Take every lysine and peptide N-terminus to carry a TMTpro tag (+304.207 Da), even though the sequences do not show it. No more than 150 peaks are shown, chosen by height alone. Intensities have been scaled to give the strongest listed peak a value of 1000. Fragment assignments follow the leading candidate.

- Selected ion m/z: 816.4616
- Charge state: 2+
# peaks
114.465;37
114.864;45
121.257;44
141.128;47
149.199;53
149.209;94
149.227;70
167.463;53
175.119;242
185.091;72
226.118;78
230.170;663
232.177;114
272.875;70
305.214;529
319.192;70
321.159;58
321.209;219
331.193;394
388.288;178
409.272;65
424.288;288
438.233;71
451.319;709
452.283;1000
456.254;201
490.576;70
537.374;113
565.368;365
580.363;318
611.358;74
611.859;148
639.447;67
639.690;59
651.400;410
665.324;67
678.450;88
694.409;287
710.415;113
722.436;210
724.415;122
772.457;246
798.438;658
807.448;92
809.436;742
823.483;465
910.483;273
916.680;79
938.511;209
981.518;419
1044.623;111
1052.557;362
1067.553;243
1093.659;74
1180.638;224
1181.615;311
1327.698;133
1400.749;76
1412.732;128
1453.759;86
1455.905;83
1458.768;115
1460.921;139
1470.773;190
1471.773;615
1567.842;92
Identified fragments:
mz,ion
451.319,y1
580.363,y2
651.400,y3
722.436,y4
823.483,y5
938.511,y6
1067.553,y7
1180.638,y8
452.283,b1
565.368,b2
694.409,b3
809.436,b4
910.483,b5
981.518,b6
1052.557,b7
424.288,a1
537.374,a2
807.448,parent-H2O²⁺
305.214,whole tag
Possible sequences:
* FIEDTAAEK - 99%
Modifications: only the fixed ones; Precursor error: +1.4 ppm; Explained intensity: 51%; Backbone bonds with an ion: 8 of 8; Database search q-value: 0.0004; Taxon: Mus musculus; Measured neutral mass: 1630.909 Da; Residues the ladder does not order: none

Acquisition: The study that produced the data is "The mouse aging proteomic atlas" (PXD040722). The biological material was derived from Mus musculus. Recorded for this sample: strain: C57BL/6J; genotype: wild type; mixed in run: ages 6, 15, 24 and 30 months. Enzyme used for proteolysis: trypsin. Analysis was carried out on Orbitrap Fusion Lumos.